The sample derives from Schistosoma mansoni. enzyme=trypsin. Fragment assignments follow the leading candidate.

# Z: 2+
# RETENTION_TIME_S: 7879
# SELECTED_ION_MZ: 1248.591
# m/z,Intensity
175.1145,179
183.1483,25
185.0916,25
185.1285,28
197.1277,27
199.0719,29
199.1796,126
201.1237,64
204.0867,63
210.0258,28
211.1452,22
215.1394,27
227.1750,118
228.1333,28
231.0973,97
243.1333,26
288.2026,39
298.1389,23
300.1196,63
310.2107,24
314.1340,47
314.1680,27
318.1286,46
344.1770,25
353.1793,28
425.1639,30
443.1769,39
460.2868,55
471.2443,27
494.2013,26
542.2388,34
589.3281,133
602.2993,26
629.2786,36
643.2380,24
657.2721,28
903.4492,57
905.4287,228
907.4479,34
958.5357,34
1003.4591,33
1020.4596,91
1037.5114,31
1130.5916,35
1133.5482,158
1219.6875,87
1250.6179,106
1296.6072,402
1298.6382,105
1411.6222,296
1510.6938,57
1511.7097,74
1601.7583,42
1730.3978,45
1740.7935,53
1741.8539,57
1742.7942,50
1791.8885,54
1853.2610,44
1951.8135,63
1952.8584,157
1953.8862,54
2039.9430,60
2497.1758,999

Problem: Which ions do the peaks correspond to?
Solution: 199.18 = a(2)+, 227.18 = b(2)+, 288.20 = y(2)+, 300.12 = SPD internal, 310.21 = b(3)-H2O+, 314.13 = ESP internal, 318.13 = TES internal, 443.18 = PDTE internal, 460.29 = y(4)+, 589.33 = y(5)+, 657.27 = PDTEVD internal, 905.43 = y(8)+, 1020.46 = y(9)+, 1133.55 = y(10)+, 1296.61 = y(11)+, 1411.62 = y(12)+, 1510.69 = y(13)+, 1511.71 = y(13)+ M+1, 1740.79 = y(15)+, 1952.86 = y(17)+

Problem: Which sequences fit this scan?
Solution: LITESPDTEVDYLDNSDEATLR, probability 90%

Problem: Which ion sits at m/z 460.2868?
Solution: m/z 460.2868 = y(4)+; the last 4 residues (ATLR), charge 1+.